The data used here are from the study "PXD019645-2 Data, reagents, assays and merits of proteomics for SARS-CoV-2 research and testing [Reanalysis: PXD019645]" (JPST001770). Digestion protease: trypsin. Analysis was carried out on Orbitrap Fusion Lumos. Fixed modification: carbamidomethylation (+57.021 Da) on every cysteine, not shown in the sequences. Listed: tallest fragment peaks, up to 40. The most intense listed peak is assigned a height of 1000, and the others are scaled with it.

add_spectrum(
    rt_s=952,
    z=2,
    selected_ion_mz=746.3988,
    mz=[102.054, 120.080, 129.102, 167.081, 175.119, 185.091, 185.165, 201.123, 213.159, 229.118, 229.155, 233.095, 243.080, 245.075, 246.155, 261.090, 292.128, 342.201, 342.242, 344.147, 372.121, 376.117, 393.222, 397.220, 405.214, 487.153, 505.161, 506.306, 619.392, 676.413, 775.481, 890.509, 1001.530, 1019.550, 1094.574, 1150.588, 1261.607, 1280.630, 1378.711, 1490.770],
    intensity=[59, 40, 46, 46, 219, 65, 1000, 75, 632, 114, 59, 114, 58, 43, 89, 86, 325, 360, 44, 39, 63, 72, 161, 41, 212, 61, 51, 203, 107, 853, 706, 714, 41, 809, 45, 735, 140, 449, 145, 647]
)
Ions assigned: 185.17 -> a2; 676.41 -> y6; 1019.55 -> y9; 1150.59 -> y10; 890.51 -> y8; 775.48 -> y7; 213.16 -> b2; 342.20 -> b3; 175.12 -> y1; 506.31 -> y4; 393.22 -> y3; 1378.71 -> y12; 229.12 -> internal VE; 233.10 -> internal EM-CO; 619.39 -> y5; 246.16 -> y2; 261.09 -> internal EM; 201.12 -> internal VE-CO; 376.12 -> internal MED; 102.05 -> E immonium; 243.08 -> internal EM-H2O; 505.16 -> internal EMED; 245.08 -> internal ED; 1001.53 -> y9-H2O; 120.08 -> F immonium; 344.15 -> internal EDV
Peptide call: IVEMEDVGLLFAR
Certainty: firm, 99%
Other possibilities: none in contention
Mods: none
Matched intensity: 77%
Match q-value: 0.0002
Order not fixed by the main ion series: none